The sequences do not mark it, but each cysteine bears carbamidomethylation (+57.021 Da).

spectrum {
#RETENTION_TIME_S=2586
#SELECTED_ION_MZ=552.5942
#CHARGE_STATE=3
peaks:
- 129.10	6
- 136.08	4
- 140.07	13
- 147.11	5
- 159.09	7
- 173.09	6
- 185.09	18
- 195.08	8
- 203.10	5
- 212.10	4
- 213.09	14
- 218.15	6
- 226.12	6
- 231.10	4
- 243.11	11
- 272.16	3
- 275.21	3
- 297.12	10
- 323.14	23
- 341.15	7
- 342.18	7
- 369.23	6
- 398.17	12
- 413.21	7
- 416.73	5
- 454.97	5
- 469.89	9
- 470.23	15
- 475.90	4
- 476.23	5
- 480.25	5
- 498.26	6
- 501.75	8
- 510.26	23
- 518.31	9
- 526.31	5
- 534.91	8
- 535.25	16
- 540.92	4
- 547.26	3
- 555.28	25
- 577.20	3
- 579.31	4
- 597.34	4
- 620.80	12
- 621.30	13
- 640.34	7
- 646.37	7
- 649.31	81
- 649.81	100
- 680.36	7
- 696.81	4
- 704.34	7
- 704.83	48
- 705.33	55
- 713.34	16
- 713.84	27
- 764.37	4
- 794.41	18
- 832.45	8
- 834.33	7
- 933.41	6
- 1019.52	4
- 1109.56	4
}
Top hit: ETQGMNYWQGWKK
Conf.: 99%
Competing matches: -
Molecular formula: C75H106N20O21S
Precursor mass error: +2.8 ppm
Explained intensity: 62%
Bonds covered: 10 of 12
Precursor neutral mass: 1654.761 Da
Fragment assignments:
mz,ion
649.81,y10(2+) iso1
649.31,y10(2+)
705.33,y11-NH3(2+) iso1
704.83,y11-NH3(2+)
713.84,y11(2+) iso1
555.28,y8(2+)
713.34,y11(2+)
213.09,b2-H2O
621.30,y9(2+) iso1
620.80,y9(2+)
398.17,b4-H2O
518.31,y4
832.45,y6
646.37,y5
159.09,imm W
341.15,b3-H2O
498.26,y7(2+)
129.10,y1-H2O
147.11,y1
203.10,a2
476.23,y11(3+) iso1
416.73,y6(2+)
231.10,b2
475.90,y11(3+)
136.08,imm Y
1109.56,y8
275.21,y2

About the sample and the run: Sample organism: Homo sapiens. Cleaved with trypsin. The peptide ions were fragmented by HCD.